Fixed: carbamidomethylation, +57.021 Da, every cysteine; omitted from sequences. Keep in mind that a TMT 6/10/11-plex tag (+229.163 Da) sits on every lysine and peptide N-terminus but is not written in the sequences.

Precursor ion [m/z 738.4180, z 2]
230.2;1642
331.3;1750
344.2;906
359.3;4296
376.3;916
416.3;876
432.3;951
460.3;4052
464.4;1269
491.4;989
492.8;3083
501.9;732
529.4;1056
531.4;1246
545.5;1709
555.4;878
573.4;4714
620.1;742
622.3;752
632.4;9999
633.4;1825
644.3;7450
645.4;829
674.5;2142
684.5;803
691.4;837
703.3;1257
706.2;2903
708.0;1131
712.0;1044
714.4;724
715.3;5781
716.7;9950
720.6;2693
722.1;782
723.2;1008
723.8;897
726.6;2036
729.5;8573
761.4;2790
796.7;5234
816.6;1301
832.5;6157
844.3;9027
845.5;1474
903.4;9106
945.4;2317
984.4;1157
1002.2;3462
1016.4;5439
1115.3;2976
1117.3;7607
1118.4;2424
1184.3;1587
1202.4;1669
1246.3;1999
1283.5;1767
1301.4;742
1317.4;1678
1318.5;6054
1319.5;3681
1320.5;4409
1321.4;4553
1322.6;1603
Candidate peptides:
- ETLAAETGLSVR (99%)
Chemical formula: C60[13C]4H111N16[15N]O22 | Calculated mass: 1474.8194 Da | Mass error: +1.4 ppm | Intensity explained: 57% | Backbone bonds with an ion: 9 of 11 | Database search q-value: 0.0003 | Observed mass: 1474.821 Da | Order not shown by the fragments: L9-V11
Fragment ions:
230.2;1642 (?)
331.3;1750 (a1)
344.2;906 (y3-NH3)
359.3;4296 (b1)
376.3;916 (?)
416.3;876 (?)
432.3;951 (a2)
460.3;4052 (b2)
464.4;1269 (?)
491.4;989 (?)
492.8;3083 (?)
501.9;732 (?)
529.4;1056 (?)
531.4;1246 (y5)
545.5;1709 (a3)
555.4;878 (b3-H2O)
573.4;4714 (b3)
620.1;742 (?)
622.3;752 (?)
632.4;9999 (y6)
633.4;1825 (y6 13C)
644.3;7450 (b4)
645.4;829 (b4 13C)
674.5;2142 (?)
684.5;803 (?)
691.4;837 (?)
703.3;1257 (?)
706.2;2903 (?)
708.0;1131 (?)
712.0;1044 (?)
714.4;724 (?)
715.3;5781 (b5)
716.7;9950 (?)
720.6;2693 (?)
722.1;782 (?)
723.2;1008 (?)
723.8;897 (?)
726.6;2036 (?)
729.5;8573 (p-H2O++)
761.4;2790 (y7)
796.7;5234 (?)
816.6;1301 (?)
832.5;6157 (y8)
844.3;9027 (b6)
845.5;1474 (?)
903.4;9106 (y9)
945.4;2317 (b7)
984.4;1157 (b8-H2O)
1002.2;3462 (b8)
1016.4;5439 (y10)
1115.3;2976 (?)
1117.3;7607 (y11)
1118.4;2424 (y11 13C)
1184.3;1587 (?)
1202.4;1669 (?)
1246.3;1999 (?)
1283.5;1767 (?)
1301.4;742 (b11)
1317.4;1678 (?)
1318.5;6054 (?)
1319.5;3681 (?)
1320.5;4409 (?)
1321.4;4553 (?)
1322.6;1603 (?)

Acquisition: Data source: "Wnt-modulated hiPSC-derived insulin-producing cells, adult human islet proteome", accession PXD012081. Taxon: Homo sapiens. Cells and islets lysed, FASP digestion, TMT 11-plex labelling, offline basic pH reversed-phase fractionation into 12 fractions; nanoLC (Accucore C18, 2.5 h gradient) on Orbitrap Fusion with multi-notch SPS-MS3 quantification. Sample details: run type: fraction series; material: hiPSC-derived pancreatic endocrine cells and adult pancreatic islets (mixed in TMT pool); extract: basic pH reversed-phase peptide fraction. Proteolysis: trypsin. Instrument and fragmentation method: Orbitrap Fusion, CID. The fragment scans are low resolution (about ±0.5 m/z).